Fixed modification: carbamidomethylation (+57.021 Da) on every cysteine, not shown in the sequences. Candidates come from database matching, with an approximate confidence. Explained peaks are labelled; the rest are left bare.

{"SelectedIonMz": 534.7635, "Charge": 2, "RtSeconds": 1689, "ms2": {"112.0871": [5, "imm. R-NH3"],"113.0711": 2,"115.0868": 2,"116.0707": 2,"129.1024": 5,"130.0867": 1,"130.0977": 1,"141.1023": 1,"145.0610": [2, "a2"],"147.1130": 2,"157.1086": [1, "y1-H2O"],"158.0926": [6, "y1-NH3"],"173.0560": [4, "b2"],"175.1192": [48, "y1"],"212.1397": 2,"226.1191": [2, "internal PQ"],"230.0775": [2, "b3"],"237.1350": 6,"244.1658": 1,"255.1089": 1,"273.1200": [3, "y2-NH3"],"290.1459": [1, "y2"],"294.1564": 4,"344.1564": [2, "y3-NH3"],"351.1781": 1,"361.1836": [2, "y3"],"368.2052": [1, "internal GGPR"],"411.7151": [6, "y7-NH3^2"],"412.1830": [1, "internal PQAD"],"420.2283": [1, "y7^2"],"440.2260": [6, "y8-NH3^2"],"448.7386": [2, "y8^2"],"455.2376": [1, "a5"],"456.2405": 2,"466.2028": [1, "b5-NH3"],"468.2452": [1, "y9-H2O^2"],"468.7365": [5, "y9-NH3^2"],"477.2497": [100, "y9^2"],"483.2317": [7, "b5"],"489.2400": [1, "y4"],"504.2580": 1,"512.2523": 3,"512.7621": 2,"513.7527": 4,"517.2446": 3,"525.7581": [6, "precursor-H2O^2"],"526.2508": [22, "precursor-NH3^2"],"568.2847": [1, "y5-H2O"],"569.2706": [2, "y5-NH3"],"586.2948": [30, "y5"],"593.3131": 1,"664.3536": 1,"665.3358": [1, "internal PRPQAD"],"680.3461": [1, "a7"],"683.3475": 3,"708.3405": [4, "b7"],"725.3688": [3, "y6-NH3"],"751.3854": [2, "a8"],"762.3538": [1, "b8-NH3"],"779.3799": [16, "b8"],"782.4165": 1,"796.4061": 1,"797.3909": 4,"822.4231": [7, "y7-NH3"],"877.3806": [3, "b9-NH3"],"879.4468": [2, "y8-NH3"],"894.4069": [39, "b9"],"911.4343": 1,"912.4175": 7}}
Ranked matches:
1. DGGPRPQADR (confidence 99%)
Modified residues: none; Chemical formula: C42H69N17O16; Monoisotopic mass: 1067.5108 Da; Explained intensity: 84%; Cleavages seen: 8 of 9; Protein: Mitochondrial antiviral-signaling protein (MAVS, Q7Z434); Taxon: Homo sapiens; Precursor neutral mass: 1067.512 Da; Residues the ladder does not order: P4-R5

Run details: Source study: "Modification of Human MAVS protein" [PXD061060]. This sample is of Homo sapiens origin. Experimental condition: strain: HEK293; material: immunoprecipitated MAVS protein gel band; genotype: MAVS overexpression (plasmid transfection); time: 24 h after transfection; extract: MAVS immunoprecipitation, in-gel trypsin digest. Proteolytic enzyme: trypsin. Measured on Orbitrap Exploris 480 (HCD).